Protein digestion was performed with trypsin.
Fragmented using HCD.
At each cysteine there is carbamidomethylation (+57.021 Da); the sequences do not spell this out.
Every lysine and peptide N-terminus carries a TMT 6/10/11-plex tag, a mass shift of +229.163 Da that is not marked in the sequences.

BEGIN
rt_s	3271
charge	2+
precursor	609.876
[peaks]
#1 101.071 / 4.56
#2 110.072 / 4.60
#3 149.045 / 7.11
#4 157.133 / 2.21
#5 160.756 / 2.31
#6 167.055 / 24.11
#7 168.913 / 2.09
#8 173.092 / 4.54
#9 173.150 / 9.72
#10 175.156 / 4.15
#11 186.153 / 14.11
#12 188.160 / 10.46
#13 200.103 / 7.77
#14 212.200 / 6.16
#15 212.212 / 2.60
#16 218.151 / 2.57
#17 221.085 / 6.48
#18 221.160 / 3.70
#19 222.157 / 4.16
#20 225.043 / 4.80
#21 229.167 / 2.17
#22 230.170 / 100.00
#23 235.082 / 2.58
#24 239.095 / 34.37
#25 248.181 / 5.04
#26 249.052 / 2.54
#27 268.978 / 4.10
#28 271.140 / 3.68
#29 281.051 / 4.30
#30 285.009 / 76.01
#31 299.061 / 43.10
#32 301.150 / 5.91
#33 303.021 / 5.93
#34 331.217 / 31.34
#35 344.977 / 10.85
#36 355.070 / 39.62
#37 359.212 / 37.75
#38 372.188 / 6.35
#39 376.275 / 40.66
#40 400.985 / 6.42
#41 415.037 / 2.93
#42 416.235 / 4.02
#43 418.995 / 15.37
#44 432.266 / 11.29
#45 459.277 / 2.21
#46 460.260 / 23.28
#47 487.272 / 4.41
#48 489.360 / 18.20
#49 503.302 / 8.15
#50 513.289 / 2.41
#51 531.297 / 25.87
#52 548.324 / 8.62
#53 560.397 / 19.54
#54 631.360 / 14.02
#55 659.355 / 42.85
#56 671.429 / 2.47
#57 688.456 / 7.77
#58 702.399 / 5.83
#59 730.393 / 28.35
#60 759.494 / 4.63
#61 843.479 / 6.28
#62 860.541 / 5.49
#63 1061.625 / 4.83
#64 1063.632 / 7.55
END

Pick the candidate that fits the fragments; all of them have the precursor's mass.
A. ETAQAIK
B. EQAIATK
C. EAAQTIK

A - ETAQAIK. A count of matched b and y ions gives 12 for A, 5 for B and 6 for C.

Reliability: strong
Runners-up: ETAQALK [very weak]
Marked peaks (best match): 101.071 (Q immonium), 230.170 (cleaved tag), 271.140 (int AQA), 301.150 (int TAQ), 331.217 (a1), 359.212 (b1), 372.188 (int TAQA), 376.275 (y1), 432.266 (a2), 460.260 (b2), 489.360 (y2), 503.302 (a3), 513.289 (b3-18), 531.297 (b3), 560.397 (y3), 631.360 (a4), 659.355 (b4), 671.429 (y4-17), 688.456 (y4), 702.399 (a5), 730.393 (b5), 759.494 (y5), 843.479 (b6), 860.541 (y6)